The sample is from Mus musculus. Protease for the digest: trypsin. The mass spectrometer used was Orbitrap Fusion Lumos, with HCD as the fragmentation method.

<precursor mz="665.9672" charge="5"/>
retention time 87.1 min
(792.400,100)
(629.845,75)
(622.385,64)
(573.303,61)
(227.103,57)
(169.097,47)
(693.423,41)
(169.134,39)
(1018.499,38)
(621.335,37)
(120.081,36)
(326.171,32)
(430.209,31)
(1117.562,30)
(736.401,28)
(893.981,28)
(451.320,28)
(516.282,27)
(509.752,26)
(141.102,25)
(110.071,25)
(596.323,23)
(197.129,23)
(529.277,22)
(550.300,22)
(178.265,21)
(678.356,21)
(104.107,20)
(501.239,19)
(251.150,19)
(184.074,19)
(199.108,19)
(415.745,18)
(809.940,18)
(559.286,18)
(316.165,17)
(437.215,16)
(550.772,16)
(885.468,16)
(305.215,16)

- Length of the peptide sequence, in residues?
  The peptide has 30 residues.

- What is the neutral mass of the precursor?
  3324.800 Da, which is the difference m/z − 1.00728 multiplied by 5.

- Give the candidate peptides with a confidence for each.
  HIADLAGNPEVILPVPAFNVINGGSHAGNK(tmtpro) [99%]

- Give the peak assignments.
  110.071 (H immonium), 120.081 (F immonium), 141.102 (internal-PA-CO), 169.097 (internal-PA), 169.134 (internal-PV-CO), 197.129 (internal-PV), 199.108 (internal-PE-CO), 227.103 (internal-PE), 251.150 (b(2)), 305.215 (whole tag), 316.165 (internal-PAF), 326.171 (internal-PEV), 415.745 (y(5)^2), 430.209 (internal-PAFN), 437.215 (b(4)), 451.320 (y(1)), 501.239 (b(10)-NH3^2), 509.752 (b(10)^2), 516.282 (y(8)^2), 529.277 (internal-PAFNV), 550.300 (b(5)), 550.772 (b(11)-NH3^2), 559.286 (b(11)^2), 573.303 (y(9)^2), 596.323 (y(15)^3), 621.335 (b(6)), 622.385 (y(3)), 629.845 (y(10)^2), 678.356 (b(7)), 693.423 (y(4)), 736.401 (y(12)^2), 792.400 (b(8)), 809.940 (y(13)^2), 885.468 (y(15)-NH3^2), 893.981 (y(15)^2), 1018.499 (b(10)), 1117.562 (b(11))

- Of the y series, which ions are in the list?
  y1, y3, y4, y5, y8, y9, y10, y12, y13 and y15.